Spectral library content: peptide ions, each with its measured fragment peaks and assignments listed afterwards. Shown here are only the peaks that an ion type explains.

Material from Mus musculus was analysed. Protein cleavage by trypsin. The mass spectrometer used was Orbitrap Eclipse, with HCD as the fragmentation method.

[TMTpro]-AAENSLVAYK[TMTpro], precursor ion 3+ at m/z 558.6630
136.076 11 Imm-Y
305.215 5 cleaved tag
307.695 3 y2++
376.252 14 b1
447.289 26 b2
451.320 62 y1
548.337 2 a3
576.332 46 b3
614.384 73 y2
685.421 74 y3
690.375 39 b4
749.412 13 a5
759.396 74 b5-H2O
777.407 100 b5
784.490 27 y4
862.496 9 a6
872.480 9 b6-H2O
873.465 3 b6-NH3
890.491 38 b6
989.559 4 b7
1060.597 3 b8
Confidence in the match: almost certain

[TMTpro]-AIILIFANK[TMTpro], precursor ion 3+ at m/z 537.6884
120.081 37 Imm-F
191.118 7 internal FA-CO
199.181 1 internal II-CO
219.113 3 internal FA
227.176 1 internal II
233.165 3 internal IF-CO
261.160 2 internal IF
305.215 13 cleaved tag
348.257 4 a1
376.252 26 b1
451.320 18 y1
461.341 6 a2
489.336 60 b2
548.337 6 y2-NH3
565.364 29 y2
574.426 7 a3
602.420 100 b3
619.374 3 y3-NH3
636.401 20 y3
687.510 5 a4
715.505 76 b4
766.443 1 y4-NH3
783.470 12 y4
800.595 2 a5
828.589 14 b5
896.555 1 y5
Confidence in the match: highly likely
Other candidates: [TMTpro]-ALLLIFANK[TMTpro]	less likely

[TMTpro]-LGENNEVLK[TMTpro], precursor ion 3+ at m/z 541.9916
187.071 4 internal GE
226.082 6 internal EN-H2O
229.093 4 internal NN
244.093 5 internal EN
305.214 11 cleaved tag
390.304 6 a1
418.299 46 b1
451.320 66 y1
475.320 28 b2
564.404 100 y2
576.367 5 a3
604.362 35 b3
663.472 26 y3
718.405 41 b4
815.420 6 b5-NH3
832.448 28 b5
933.495 7 a6
944.464 7 b6-NH3
961.491 37 b6
1060.558 4 b7
Confidence in the match: almost certain